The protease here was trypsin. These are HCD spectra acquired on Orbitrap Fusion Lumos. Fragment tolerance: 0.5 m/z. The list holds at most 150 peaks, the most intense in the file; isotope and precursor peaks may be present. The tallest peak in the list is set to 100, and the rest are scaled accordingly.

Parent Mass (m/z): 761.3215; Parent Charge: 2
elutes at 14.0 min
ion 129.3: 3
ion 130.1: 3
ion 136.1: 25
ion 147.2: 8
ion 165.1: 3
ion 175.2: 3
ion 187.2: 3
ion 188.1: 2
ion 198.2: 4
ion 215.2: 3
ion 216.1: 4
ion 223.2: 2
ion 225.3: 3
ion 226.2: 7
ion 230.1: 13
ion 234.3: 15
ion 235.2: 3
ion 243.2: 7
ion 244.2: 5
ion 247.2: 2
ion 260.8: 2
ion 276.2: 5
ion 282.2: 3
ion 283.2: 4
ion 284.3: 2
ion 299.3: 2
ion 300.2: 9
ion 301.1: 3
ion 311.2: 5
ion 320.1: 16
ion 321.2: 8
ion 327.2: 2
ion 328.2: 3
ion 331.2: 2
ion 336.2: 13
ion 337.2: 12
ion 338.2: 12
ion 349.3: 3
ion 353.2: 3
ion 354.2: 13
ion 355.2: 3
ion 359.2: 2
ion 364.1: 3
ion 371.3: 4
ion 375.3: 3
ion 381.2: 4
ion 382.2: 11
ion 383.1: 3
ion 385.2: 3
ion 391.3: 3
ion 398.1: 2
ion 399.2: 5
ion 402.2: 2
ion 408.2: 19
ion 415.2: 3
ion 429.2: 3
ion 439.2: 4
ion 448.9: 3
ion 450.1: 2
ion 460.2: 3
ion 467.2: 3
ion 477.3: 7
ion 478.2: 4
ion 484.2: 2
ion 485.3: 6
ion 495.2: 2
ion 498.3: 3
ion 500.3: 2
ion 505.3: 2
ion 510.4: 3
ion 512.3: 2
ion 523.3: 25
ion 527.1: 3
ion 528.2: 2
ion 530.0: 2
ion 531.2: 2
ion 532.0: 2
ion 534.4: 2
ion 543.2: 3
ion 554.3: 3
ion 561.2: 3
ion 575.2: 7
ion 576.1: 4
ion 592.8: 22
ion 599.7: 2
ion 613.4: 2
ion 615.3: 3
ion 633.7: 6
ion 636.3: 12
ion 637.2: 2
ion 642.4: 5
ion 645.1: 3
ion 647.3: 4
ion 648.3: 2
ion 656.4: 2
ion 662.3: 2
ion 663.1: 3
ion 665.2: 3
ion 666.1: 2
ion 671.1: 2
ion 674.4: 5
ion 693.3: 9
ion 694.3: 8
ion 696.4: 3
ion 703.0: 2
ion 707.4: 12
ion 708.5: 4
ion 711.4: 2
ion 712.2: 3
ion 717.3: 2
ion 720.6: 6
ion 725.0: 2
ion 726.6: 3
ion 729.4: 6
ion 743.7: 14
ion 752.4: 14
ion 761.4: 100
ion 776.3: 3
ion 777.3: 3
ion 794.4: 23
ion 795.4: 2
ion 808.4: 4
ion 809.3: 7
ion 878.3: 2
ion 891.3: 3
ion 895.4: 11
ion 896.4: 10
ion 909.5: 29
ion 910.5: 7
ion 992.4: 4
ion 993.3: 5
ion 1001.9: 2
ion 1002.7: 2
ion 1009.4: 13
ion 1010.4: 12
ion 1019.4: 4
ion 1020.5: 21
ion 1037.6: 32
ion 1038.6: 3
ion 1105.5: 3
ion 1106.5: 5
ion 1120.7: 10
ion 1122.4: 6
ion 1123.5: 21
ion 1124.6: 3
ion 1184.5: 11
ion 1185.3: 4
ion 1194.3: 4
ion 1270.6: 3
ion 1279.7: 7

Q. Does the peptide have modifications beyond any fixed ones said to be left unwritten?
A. Yes, the peptide carries oxidation on M4.

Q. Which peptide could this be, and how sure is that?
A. SSYM(ox)QDSAIDSSSK
Confidence: 99%
Lower-ranked matches: n/a

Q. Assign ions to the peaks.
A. 234.3 = y2, 321.2 = y3, 408.2 = y4, 523.3 = y5, 636.3 = y6, 707.4 = y7, 354.2 = y7(2+), 794.4 = y8, 909.5 = y9, 1037.6 = y10, 1184.5 = y11, 592.8 = y11(2+), 674.4 = y12(2+), 175.2 = b2, 338.2 = b3, 485.3 = b4, 613.4 = b5, 505.3 = y5-H2O, 320.1 = b3-H2O, 467.2 = b4-H2O, 1270.6 = b12-H2O, 752.4 = precursor-H2O(2+), 136.1 = Y immonium, 637.2 = y6 13C, 708.5 = y7 13C, 795.4 = y8 13C, 910.5 = y9 13C, 1038.6 = y10 13C, 1185.3 = y11 13C

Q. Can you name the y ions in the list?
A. y2, y3, y4, y5, y6, y7, y8, y9, y10, y11 and y12.

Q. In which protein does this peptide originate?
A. Tyrosine-protein phosphatase non-receptor type 13 (PTPN13, Q12923, Homo sapiens), residues 1203 to 1216.

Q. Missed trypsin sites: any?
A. No missed cleavages.

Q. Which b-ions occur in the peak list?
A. b2, b3, b4 and b5.